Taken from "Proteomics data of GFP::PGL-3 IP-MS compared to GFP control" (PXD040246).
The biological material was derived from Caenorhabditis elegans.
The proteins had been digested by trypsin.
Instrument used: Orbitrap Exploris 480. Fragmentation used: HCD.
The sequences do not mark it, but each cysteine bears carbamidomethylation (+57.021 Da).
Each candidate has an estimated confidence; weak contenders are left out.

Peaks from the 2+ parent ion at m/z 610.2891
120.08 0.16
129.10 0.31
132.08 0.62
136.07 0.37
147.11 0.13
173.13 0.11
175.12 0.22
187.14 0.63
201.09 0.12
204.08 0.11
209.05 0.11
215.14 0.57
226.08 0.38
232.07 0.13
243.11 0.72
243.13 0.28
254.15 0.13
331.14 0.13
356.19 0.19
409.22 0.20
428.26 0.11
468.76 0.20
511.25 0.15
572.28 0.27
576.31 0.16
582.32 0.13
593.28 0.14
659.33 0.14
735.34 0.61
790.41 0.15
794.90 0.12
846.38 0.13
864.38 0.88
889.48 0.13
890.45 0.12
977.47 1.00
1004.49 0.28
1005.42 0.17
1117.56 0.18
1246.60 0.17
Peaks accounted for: 175.12 y1 | 409.22 y3 | 572.28 y4 | 735.34 y5 | 864.38 y6 | 977.47 y7 | 243.11 b2 | 356.19 b3 | 846.38 y6-H2O | 226.08 b2-NH3 | 215.14 internal-LE-CO | 243.13 internal-LE | 120.08 immonium F | 136.07 immonium Y
Candidates, best first: {"NQLEYYFSR": 0.99}
Calculated monoisotopic mass: 1218.5669 Da | Error: -2.7 ppm | Matched intensity: 55% | Organism: Caenorhabditis elegans | Measured neutral mass: 1218.564 Da | Order not shown by the fragments: N1-Q2, F7-S8